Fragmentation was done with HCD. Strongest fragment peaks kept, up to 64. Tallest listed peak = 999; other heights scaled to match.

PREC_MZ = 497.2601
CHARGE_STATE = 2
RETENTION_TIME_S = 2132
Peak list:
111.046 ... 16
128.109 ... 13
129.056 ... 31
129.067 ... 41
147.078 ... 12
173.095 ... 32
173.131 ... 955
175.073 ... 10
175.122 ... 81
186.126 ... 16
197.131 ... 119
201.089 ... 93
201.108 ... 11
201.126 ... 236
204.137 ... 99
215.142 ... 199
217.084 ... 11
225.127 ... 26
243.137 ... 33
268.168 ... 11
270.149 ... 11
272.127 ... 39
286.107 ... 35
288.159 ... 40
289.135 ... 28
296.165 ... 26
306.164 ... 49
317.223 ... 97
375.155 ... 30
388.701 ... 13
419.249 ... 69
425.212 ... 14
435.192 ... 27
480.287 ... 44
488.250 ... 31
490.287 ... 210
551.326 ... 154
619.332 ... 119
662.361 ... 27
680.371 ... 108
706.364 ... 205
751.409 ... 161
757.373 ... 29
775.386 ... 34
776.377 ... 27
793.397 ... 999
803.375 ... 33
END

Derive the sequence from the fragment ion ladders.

A neutral mass of 992.506 Da follows from the precursor at m/z 497.2601 with charge 2+.

y ions in order from the C-terminus, measured from water plus a proton (19.018):
y1 175.122: +156.104 = R
y2 306.164: +131.042 = M
y3 419.249: +113.085 = L/I
y4 490.287: +71.038 = A
y5 619.332: +129.045 = E
y6 706.364: +87.032 = S
y7 793.397: +87.033 = S
Last y -> MH+ (whole peptide): 200.12 = possibly L/I + S, or T + V (order not shown)

Stepping through the b ions from the N-terminus, beginning from a proton (1.007):
b2 201.126: +200.119 = possibly L/I + S, or T + V (order not shown)
b3 288.159: +87.033 = S

Together the steps give [gap 200.119]SSEALMR, with each open stretch written as its mass. Mass does not tell L from I, so L stands for either.

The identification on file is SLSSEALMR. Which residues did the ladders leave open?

The gap of 200.119 is SL, calculated 200.116.
Peptide mass: 992.496 Da (calculated).

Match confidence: firm
Peak annotations: 147.08 is int(SS-CO), 173.10 is int(EA-CO), 173.13 is a2, 175.07 is int(SS), 175.12 is y1, 201.09 is int(EA), 201.13 is b2, 217.08 is int(SE), 270.15 is b3-H2O, 288.16 is b3, 289.14 is y2-NH3, 306.16 is y2, 375.16 is int(SSEA), 419.25 is y3, 490.29 is y4, 619.33 is y5, 706.36 is y6, 775.39 is y7-H2O, 776.38 is y7-NH3, 793.40 is y7